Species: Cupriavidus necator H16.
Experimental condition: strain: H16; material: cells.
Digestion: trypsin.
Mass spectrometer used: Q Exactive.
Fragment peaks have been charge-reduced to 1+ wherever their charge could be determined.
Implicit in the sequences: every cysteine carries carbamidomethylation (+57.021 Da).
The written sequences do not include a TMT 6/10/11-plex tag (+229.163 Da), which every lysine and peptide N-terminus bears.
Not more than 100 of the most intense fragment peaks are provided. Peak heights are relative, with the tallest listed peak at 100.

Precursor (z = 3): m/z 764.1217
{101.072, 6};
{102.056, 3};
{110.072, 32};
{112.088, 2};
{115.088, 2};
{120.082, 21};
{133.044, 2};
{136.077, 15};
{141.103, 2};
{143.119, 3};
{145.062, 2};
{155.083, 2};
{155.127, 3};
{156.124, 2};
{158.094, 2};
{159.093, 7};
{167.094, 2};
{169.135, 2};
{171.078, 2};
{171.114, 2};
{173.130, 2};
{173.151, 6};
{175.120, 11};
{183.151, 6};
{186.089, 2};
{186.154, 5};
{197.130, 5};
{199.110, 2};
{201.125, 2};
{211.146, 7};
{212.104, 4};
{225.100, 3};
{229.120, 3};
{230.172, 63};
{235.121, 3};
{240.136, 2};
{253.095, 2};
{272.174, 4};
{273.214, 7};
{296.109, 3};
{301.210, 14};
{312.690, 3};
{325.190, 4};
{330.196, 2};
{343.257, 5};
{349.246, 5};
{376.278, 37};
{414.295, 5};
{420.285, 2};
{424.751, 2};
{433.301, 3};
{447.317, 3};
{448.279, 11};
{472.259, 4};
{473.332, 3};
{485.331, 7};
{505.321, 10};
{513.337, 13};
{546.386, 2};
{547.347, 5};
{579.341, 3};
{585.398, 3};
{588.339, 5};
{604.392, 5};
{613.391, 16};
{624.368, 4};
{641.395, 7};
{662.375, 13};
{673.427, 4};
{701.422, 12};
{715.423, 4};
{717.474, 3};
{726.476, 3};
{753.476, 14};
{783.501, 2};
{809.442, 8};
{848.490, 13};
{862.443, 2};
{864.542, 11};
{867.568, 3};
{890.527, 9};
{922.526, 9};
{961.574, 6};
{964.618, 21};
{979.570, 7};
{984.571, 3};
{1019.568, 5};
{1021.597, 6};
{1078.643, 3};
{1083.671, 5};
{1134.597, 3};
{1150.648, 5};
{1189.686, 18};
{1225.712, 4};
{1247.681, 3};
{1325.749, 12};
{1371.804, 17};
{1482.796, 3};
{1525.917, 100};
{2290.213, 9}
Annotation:
intact tag: 230.172
y1: 376.278
immonium H: 110.072
y6: 964.618
immonium F: 120.082
b8: 1189.686
y2: 513.337
b5: 848.490
b4: 701.422
y3: 641.395
immonium Q: 101.072
b6: 961.574
a1: 349.246
b3: 588.339
y3-NH3: 624.368
a4: 673.427
internal-PNL: 325.190
internal-PNLF: 472.259
y5: 867.568
y3-NH3^2: 312.690
Interpretation: FPNLFILDHPLIQHK
Probability correct: 99%
Mods: only the fixed ones
Elemental formula: C105[13C]8H174N24[15N]2O24
Monoisotopic mass: 2289.3403 Da
Share of listed intensity explained: 36%
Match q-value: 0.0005
Protein's organism: Cupriavidus necator
Precursor neutral mass: 2289.343 Da
Order not shown by the fragments: F1-N3, L7-D8